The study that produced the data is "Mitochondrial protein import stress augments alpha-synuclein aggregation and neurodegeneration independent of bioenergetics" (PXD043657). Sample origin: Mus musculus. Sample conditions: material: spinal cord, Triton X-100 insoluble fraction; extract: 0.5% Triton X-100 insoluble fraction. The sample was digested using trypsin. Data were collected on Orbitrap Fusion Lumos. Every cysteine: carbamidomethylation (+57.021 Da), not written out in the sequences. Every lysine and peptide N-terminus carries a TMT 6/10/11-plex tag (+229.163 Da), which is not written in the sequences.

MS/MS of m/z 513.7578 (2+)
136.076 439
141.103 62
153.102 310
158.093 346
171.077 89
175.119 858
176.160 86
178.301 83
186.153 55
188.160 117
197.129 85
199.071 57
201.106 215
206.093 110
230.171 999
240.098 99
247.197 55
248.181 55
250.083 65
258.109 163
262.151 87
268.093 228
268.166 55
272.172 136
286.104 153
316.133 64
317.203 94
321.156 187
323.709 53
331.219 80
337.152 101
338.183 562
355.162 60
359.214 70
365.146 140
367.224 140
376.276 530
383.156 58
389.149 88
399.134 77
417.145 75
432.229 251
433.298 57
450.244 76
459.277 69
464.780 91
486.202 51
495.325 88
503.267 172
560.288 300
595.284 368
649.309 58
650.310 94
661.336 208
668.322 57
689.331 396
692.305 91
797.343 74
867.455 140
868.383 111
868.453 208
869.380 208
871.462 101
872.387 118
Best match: SDAGEYR, 99%
Chemical formula: C40[13C]4H68N11[15N]O16
Precursor error: +2.9 ppm
Explained intensity: 51%
Backbone bonds with an ion: 6 of 6
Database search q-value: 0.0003
Observed mass: 1025.501 Da
Fragment assignments: [(136.076, "immonium Y"), (158.093, "y1-17"), (175.119, "y1"), (230.171, "cleaved tag"), (240.098, "int. AGE-18"), (258.109, "int. AGE"), (317.203, "b1"), (321.156, "y2-17"), (338.183, "y2"), (432.229, "b2"), (503.267, "b3"), (560.288, "b4"), (595.284, "y5"), (661.336, "a5"), (689.331, "b5"), (692.305, "y6-18")]